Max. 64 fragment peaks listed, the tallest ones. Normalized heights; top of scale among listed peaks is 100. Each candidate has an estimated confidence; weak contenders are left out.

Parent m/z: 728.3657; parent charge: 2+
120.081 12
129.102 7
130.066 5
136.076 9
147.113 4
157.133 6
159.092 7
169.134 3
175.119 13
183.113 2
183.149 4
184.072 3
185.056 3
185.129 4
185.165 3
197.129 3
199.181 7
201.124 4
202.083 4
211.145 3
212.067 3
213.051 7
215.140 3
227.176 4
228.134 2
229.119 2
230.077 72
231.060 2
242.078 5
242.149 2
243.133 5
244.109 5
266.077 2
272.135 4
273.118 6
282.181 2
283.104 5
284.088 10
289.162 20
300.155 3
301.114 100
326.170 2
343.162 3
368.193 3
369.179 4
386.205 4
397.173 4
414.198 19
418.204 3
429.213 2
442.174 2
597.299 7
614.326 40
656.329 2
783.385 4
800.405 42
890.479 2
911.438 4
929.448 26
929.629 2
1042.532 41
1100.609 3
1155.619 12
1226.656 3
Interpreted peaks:
y1 +R	175.119
y2 +N	289.162
y3 +E	418.204
y5 +PV	614.326
y6 +W	800.405
y7 +E	929.448
y8 +L	1042.532
y9 +I	1155.619
y10 +A	1226.656
b2 +ND	230.077
b3 +A	301.114
b4 +I	414.198
b6 +LE	656.329
y2-NH3	272.135
y5-NH3	597.299
y6-NH3	783.385
y7-H2O	911.438
b2-H2O	212.067
b2-NH3	213.051
b3-H2O	283.104
b3-NH3	284.088
b4-NH3	397.173
a2	202.083
a3	273.118
a4	386.205
int. AI-CO	157.133
int. PV-CO	169.134
int. AI	185.129
int. PV	197.129
int. IL-CO	199.181
int. VE-CO	201.124
int. LE-CO	215.140
int. IL	227.176
int. VE	229.119
int. LE	243.133
int. DAI	300.155
int. PVE	326.170
int. VEN	343.162
int. LEW	429.213
imm. W	159.092
Peptide call: NDAILEWPVENR
P(correct): 0.99
Modifications: none
Theoretical neutral mass: 1454.7154 Da
Precursor mass error: +1.0 ppm
Explained intensity: 85%
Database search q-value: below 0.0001
Neutral mass: 1454.717 Da
Stretches of unproven order: N1-D2, P8-V9

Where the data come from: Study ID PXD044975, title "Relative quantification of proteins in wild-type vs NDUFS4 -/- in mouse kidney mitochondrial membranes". The sample was obtained from Mus musculus. Protease used: trypsin. The peptide ions were fragmented by HCD; the mass spectrometer was Q Exactive HF.